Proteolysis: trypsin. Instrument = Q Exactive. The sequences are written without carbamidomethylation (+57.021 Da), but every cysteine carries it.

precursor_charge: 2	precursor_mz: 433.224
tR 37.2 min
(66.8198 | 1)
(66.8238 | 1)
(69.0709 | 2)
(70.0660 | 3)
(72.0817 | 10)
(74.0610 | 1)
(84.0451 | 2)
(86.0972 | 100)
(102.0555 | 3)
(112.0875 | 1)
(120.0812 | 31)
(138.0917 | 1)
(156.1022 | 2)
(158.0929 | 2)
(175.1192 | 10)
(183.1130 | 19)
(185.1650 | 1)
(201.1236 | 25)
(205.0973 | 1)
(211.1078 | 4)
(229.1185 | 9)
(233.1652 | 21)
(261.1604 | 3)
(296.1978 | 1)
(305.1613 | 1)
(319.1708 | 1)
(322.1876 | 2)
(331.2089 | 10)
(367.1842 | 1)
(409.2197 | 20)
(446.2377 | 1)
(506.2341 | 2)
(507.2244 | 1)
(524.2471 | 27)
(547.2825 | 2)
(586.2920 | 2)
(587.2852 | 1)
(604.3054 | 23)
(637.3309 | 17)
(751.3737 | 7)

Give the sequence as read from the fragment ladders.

The precursor sits at m/z 433.224 with charge 2+, so the neutral mass is 864.433 Da.

y series from the C-terminal end, starting value H2O + H+ (19.018):
y1 175.1192: +156.1014 = R
y2 322.1876: +147.0684 = F
y3 409.2197: +87.0321 = S
y4 524.2471: +115.0274 = D
y5 637.3309: +113.0838 = L/I
Subtracting the last y ion from MH+: 228.11 = a gap (could be D + L/I, or E + V, or M + P, in either order)

What the steps support is {228.11}LDSFR; they leave the rest open. Each L may be isoleucine.

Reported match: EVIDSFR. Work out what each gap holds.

- EV: calculated 228.111, observed 228.11
Its calculated mass is 864.434 Da, and the precursor gives 864.433.

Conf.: firm
Annotated peaks:
y(1): 175.1192
y(2): 322.1876
y(3): 409.2197
y(4): 524.2471
y(5): 637.3309
y(5)^2: 319.1708
b(2): 229.1185
y(1)-NH3: 158.0929
y(2)-NH3: 305.1613
y(4)-H2O: 506.2341
y(4)-NH3: 507.2244
b(2)-H2O: 211.1078
a(1): 102.0555
a(2): 201.1236
imm V: 72.0817
imm E-H2O: 84.0451
imm L/I: 86.0972
imm R-NH3: 112.0875
imm F: 120.0812